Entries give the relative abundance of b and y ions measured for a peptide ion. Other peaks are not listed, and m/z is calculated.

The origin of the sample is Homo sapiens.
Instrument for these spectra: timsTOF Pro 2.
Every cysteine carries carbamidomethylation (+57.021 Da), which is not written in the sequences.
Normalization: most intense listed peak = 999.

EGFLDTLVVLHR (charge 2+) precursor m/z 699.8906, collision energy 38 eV
312.178 207 y2+
334.140 216 b3+
425.262 112 y3+
447.224 186 b4+
524.330 330 y4+
562.251 207 b5+
623.399 999 y5+
663.298 233 b6+
736.483 464 y6+
776.383 289 b7+
837.531 93 y7+
875.451 155 b8+
952.557 220 y8+
1065.641 399 y9+
1087.603 222 b10+
1212.710 86 y10+

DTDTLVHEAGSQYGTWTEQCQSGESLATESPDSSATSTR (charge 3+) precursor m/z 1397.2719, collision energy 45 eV
535.283 635 y5+
622.315 542 y6+
782.368 986 b7+
921.427 675 y9+
1008.459 999 y10+
1204.508 556 b21++
1215.022 721 y23++
1238.550 542 y12+

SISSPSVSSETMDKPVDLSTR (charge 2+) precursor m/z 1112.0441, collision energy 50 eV
476.283 811 y4+
745.373 631 b8+
787.431 173 y7+
915.526 999 y8+
1030.553 368 y9+
1161.593 473 y10+
1308.562 488 b13+
1391.683 90 y12+